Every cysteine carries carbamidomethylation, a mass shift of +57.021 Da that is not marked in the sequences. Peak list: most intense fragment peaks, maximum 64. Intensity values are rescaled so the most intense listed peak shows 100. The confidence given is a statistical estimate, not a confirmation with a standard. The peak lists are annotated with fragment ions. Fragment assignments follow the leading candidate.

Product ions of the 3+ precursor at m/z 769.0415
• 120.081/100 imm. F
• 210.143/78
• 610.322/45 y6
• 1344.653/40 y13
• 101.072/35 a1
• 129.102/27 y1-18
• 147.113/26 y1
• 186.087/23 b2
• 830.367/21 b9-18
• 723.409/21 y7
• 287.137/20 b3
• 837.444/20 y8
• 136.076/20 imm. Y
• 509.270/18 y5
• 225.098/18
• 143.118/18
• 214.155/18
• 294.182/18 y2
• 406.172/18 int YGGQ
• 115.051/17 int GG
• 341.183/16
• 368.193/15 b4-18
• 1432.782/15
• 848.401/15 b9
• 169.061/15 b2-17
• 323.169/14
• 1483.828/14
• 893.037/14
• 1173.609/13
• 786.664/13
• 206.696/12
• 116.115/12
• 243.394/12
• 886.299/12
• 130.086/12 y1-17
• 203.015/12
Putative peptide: QGTVGYGGQIGDTSFNLTGSAFK
Match probability: 90%
Modified residues: none | Formula: C101H153N27O35 | Calculated mass: 2304.1022 Da | Intensity explained: 64% | Bonds covered: 10 of 22 | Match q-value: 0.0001 | Stretches of unproven order: Q1-G2, V4-Q9, G11-F15, G19-A21

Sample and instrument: Sample species: Cupriavidus necator H16. Digested with trypsin. Recorded on Q Exactive HF. Multiply charged fragments may be listed at their singly charged m/z, since the data were charge-deconvoluted.